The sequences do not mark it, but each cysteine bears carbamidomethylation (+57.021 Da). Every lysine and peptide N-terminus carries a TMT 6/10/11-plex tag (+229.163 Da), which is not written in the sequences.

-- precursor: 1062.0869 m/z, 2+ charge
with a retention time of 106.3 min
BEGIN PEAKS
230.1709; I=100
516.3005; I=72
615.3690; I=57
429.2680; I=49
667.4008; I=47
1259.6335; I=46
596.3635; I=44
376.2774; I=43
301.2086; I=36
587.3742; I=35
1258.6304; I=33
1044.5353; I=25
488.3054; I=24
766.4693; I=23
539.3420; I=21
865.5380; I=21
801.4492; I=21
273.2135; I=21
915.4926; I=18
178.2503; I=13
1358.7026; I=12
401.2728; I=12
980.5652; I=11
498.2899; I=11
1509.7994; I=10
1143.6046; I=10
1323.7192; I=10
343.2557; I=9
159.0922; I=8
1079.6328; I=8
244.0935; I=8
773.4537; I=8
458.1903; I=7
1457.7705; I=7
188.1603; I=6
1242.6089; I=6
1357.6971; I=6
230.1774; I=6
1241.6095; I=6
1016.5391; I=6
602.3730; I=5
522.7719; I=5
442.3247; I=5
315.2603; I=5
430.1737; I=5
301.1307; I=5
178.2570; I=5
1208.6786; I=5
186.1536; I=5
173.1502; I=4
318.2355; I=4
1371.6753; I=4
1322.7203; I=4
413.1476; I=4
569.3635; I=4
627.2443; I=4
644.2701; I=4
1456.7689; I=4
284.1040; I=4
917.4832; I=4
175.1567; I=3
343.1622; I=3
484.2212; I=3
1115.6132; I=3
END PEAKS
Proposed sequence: AQSVWNEVDVVAGYK
Match confidence: 99%
Mods: only the fixed ones
Calculated monoisotopic mass: 2122.1464 Da
Matched intensity: 87%
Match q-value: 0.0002
Protein: Precorrin-3B C17-methyltransferase (Dhaf_1300, B8G238)
Position in protein: 30-44
Species: Desulfitobacterium hafniense
Order not shown by the fragments: none
Peak identities:
376.2774: y1 +K
539.3420: y2 +Y
596.3635: y3 +G
667.4008: y4 +A
766.4693: y5 +V
865.5380: y6 +V
980.5652: y7 +D
1079.6328: y8 +V
1208.6786: y9 +E
1322.7203: y10 +N
301.2086: b1 +A
429.2680: b2 +Q
516.3005: b3 +S
615.3690: b4 +V
801.4492: b5 +W
915.4926: b6 +N
1044.5353: b7 +E
1143.6046: b8 +V
1258.6304: b9 +D
1357.6971: b10 +V
1456.7689: b11 +V
498.2899: b3-H2O
1241.6095: b9-NH3
1509.7994: b12-H2O
273.2135: a1
401.2728: a2
488.3054: a3
587.3742: a4
773.4537: a5
1016.5391: a7
1115.6132: a8
244.0935: int(NE)
301.1307: int(WN)
343.1622: int(NEV)
430.1737: int(WNE)
458.1903: int(NEVD)
159.0922: immonium W
230.1709: whole tag
1242.6089: b9-NH3 13C
1259.6335: b9 13C

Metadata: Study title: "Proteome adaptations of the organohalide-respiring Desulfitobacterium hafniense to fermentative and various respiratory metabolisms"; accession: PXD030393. Sample: Desulfitobacterium hafniense DCB-2. Sample conditions: strain: DCB-2; material: cells; extract: OFF-Gel peptide fraction; fraction: 02. Enzyme: trypsin. MS instrument: Orbitrap Fusion Lumos | fragmentation: HCD.